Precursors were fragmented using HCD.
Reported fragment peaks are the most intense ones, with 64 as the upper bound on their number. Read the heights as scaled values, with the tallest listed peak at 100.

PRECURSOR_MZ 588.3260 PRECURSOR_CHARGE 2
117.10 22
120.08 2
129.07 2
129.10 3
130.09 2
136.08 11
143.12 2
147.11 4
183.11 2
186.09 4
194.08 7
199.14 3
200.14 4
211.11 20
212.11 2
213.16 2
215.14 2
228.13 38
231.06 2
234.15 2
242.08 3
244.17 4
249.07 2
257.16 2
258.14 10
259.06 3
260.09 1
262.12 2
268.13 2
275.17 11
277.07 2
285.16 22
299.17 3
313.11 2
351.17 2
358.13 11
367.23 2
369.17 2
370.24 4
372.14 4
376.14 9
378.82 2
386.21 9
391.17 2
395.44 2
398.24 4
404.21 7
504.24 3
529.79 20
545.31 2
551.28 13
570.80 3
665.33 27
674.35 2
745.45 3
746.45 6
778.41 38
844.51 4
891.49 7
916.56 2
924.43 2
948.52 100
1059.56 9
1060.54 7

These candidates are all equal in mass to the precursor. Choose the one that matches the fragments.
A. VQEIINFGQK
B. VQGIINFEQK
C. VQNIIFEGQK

The answer is B, VQGIINFEQK.

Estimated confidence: 99%
What each peak is:
| m/z | ion |
|---|---|
| 948.52 | y8+ |
| 778.41 | y6+ |
| 228.13 | b2+ |
| 665.33 | y5+ |
| 285.16 | b3+ |
| 529.79 | y9-H2O++ |
| 211.11 | b2-NH3+ |
| 551.28 | y4+ |
| 275.17 | y2+ |
| 258.14 | y2-NH3+ |
| 386.21 | y3-H2O+ |
| 891.49 | y7+ |
| 404.21 | y3+ |
| 370.24 | a4+ |
| 147.11 | y1+ |
| 186.09 | int(QG) |
| 398.24 | b4+ |
| 200.14 | a2+ |
| 129.10 | y1-H2O+ |
| 299.17 | int(QGI) |
| 262.12 | int(NF) |
| 257.16 | a3+ |
| 120.08 | imm. F |
| 212.11 | b2-NH3+ 13C |
| 268.13 | b3-NH3+ |
| 130.09 | y1-NH3+ |